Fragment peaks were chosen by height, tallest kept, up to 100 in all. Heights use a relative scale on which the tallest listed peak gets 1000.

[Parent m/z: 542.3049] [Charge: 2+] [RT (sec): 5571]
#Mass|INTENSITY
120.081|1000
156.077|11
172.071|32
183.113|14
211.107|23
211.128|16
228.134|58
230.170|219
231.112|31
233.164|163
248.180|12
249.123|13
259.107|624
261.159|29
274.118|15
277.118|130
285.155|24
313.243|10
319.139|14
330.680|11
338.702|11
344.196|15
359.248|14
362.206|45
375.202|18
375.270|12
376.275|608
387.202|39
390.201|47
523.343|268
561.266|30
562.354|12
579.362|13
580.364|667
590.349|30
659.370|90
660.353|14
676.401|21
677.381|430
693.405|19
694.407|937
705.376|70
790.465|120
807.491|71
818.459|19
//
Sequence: [+42.0106]-SFINGFK[+229.1629]
Posterior probability: 0.99
Matched intensity: 92%
Cleavages seen: 5 of 6
Source protein: GEO13356p1 (Dmel\CG34310, A8DYW4)
Organism: Drosophila melanogaster
Precursor neutral mass: 1082.595 Da
Order taken from the database: S1-F2
Peaks accounted for:
120.08: Imm-F
172.07: internal-NG
228.13: internal-IN
230.17: cleaved tag
233.16: internal-FI-CO
249.12: a2
259.11: b2-H2O
261.16: internal-FI
277.12: b2
285.16: internal-ING
319.14: internal-NGF
359.25: y1-NH3
362.21: a3
375.20: internal-FIN
376.28: y1
390.20: b3
523.34: y2
561.27: b5
562.35: y3-H2O
580.36: y3
676.40: y4-H2O
677.38: y4-NH3
694.41: y4
790.47: y5-NH3
807.49: y5

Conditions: Species of origin: Drosophila melanogaster. The sample: run type: fraction series; strain: w1118; material: thorax (skeletal muscle), male; mixed conditions: age 1 week and 8 weeks; fraction: 1. The peptides come from proteins digested with trypsin. Recorded with HCD fragmentation (instrument: Orbitrap Fusion).